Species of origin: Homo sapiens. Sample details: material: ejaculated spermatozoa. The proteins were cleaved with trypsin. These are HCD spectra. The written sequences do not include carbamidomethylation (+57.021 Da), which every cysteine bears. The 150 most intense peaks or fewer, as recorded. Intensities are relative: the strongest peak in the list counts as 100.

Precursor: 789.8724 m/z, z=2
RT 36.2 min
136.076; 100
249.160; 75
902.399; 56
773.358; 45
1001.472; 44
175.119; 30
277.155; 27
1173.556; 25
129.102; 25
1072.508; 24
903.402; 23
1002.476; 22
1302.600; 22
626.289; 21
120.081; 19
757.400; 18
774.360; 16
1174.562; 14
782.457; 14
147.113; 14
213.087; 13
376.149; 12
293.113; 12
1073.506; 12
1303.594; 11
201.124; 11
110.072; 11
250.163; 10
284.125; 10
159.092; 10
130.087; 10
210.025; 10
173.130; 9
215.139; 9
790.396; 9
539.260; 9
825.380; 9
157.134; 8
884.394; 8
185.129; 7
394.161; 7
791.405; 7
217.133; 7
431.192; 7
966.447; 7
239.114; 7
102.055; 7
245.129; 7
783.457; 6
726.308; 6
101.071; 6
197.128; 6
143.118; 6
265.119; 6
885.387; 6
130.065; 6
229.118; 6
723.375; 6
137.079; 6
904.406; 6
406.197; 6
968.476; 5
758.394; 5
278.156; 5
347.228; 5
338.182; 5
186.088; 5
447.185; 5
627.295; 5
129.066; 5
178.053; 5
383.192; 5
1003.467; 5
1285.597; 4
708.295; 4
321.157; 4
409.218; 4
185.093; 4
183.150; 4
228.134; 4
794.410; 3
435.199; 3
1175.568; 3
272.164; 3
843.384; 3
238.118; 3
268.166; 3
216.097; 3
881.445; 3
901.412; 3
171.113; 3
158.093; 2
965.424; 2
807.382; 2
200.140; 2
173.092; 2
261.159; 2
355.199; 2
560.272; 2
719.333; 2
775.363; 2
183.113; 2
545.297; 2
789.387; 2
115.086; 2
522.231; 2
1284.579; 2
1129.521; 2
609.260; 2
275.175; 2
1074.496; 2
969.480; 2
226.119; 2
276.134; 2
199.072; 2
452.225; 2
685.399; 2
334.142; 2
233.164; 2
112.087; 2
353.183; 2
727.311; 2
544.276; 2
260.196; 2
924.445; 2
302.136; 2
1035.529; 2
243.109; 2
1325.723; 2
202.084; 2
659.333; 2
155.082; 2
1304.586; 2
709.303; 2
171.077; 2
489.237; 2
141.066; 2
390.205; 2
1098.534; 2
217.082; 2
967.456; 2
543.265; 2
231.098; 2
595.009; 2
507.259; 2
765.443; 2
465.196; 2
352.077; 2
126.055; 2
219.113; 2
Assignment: LYETAVEFSSNYR (0.99)
PTMs: none
Matched intensity: 65%
Bonds covered: 11 of 12
Source protein: Dynein axonemal heavy chain 7 (DNAH7, Q8WXX0)
Protein's organism: Homo sapiens
Observed mass: 1577.730 Da
Peak labels: 102.055 imm(E) | 112.087 imm(R-NH3) | 120.081 imm(F) | 136.076 imm(Y) | 137.079 imm(Y) isotope | 143.118 int AV-CO | 155.082 int TA-H2O | 158.093 y1-NH3 | 171.113 int AV | 173.092 int TA | 175.119 y1 | 201.124 int VE-CO | 202.084 int SN | 213.087 int ET-H2O | 229.118 int VE | 231.098 int ET | 249.160 a2 | 250.163 a2 isotope | 265.119 int YE-CO | 277.155 b2 | 278.156 b2 isotope | 284.125 int ETA-H2O | 293.113 int YE | 302.136 int ETA | 321.157 y2-NH3 | 338.182 y2 | 376.149 int YET-H2O | 394.161 int YET | 406.197 b3 | 435.199 y3-NH3 | 452.225 y3 | 465.196 int YETA | 489.237 b4-H2O | 522.231 y4-NH3 | 539.260 y4 | 560.272 b5-H2O | 609.260 y5-NH3 | 626.289 y5 | 627.295 y5 isotope | 659.333 b6-H2O | 773.358 y6 | 774.360 y6 isotope | 775.363 y6 2nd isotope | 884.394 y7-H2O | 902.399 y7 | 903.402 y7 isotope | 904.406 y7 2nd isotope | 1001.472 y8 | 1002.476 y8 isotope | 1072.508 y9 | 1073.506 y9 isotope | 1173.556 y10 | 1174.562 y10 isotope | 1175.568 y10 2nd isotope | 1284.579 y11-H2O | 1302.600 y11 | 1303.594 y11 isotope | 1304.586 y11 2nd isotope